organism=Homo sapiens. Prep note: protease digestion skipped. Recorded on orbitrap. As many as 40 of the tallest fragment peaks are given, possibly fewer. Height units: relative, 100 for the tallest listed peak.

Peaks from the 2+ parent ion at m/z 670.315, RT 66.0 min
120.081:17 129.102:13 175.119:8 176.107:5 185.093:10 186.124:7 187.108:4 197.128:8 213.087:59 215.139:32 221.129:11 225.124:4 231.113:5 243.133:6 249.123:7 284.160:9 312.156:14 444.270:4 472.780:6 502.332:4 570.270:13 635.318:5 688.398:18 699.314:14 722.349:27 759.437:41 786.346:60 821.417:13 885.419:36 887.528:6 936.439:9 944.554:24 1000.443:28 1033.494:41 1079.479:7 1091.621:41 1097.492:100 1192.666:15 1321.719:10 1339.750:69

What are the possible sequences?
ELPDVSEFM[Oxidation]TR, 0.99

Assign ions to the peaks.
m/z 120.081: Imm-F
m/z 175.119: y1
m/z 185.093: int. PD-28
m/z 187.108: int. VS
m/z 213.087: int. PD
m/z 215.139: a2
m/z 225.124: b2-18
m/z 243.133: b2
m/z 312.156: int. PDV
m/z 570.270: y4
m/z 635.318: y5-64
m/z 699.314: y5
m/z 722.349: y6-64
m/z 786.346: y6
m/z 821.417: y7-64
m/z 885.419: y7
m/z 936.439: y8-64
m/z 1000.443: y8
m/z 1033.494: y9-64
m/z 1079.479: y9-18
m/z 1097.492: y9
Likely also present: FTFGKAGEILTR, 2+, precursor 670.37. Ions: b2 249.123, y4 502.332, y6 688.398, y7 759.437, y8 887.528, y9 944.554, y10 1091.621, y11 1192.666